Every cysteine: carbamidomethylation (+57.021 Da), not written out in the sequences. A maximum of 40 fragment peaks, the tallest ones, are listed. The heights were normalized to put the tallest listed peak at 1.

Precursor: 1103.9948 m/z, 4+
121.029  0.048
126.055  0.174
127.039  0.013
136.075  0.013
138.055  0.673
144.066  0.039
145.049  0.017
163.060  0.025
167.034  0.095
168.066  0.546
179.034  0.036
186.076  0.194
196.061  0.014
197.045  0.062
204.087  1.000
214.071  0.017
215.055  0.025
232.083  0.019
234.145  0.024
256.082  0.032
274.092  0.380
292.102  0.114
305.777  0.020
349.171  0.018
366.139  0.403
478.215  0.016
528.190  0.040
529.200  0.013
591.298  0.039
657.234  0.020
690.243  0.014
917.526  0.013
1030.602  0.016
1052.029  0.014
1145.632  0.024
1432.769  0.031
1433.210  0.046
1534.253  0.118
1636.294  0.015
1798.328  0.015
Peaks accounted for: nothing assigned
Matches: no confident match
Observed mass: 4411.950 Da

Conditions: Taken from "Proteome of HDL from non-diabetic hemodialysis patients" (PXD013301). The sample derives from Homo sapiens. Conditions of this sample: material: HDL from plasma; clinical group: hemodialysis, non-diabetic. Digest: trypsin. For these measurements the instrument was Q Exactive.